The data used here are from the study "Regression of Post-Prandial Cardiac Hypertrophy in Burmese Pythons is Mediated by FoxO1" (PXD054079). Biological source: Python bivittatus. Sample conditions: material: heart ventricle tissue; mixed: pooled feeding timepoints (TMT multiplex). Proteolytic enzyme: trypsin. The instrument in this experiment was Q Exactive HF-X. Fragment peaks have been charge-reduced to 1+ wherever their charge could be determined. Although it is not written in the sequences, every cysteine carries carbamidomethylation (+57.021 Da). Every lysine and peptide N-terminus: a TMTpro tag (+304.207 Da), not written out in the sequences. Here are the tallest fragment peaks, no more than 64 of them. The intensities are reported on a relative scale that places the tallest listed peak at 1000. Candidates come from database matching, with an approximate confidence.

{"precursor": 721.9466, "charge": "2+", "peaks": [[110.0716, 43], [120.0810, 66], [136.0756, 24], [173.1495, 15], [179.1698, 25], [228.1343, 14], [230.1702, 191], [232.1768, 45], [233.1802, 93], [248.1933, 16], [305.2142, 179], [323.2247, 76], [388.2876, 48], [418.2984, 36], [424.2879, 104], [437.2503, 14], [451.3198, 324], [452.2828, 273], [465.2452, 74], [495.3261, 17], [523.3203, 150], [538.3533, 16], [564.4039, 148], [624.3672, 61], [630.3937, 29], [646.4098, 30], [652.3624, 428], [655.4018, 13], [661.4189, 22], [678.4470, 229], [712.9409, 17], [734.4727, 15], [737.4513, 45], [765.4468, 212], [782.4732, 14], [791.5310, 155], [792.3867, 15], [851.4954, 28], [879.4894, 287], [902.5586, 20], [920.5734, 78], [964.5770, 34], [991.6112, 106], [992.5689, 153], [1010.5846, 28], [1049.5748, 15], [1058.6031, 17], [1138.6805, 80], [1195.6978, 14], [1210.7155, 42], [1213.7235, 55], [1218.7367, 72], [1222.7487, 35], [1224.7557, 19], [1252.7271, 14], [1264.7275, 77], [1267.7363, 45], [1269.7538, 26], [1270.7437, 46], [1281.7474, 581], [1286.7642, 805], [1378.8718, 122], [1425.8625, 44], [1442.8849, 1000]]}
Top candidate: FAEINLK
Match confidence: secure
Other possibilities: n/a
Matched intensity: 58%; Stretches of unproven order: none
What each peak is: {"451.32": "y1", "564.40": "y2", "678.45": "y3", "791.53": "y4", "920.57": "y5", "991.61": "y6", "452.28": "b1", "523.32": "b2", "652.36": "b3", "765.45": "b4", "879.49": "b5", "992.57": "b6", "661.42": "y3-17", "902.56": "y5-18", "424.29": "a1", "495.33": "a2", "624.37": "a3", "737.45": "a4", "851.50": "a5", "964.58": "a6", "712.94": "prec-18^2", "1442.88": "prec", "228.13": "int(IN)", "120.08": "imm. F", "305.21": "cleaved tag"}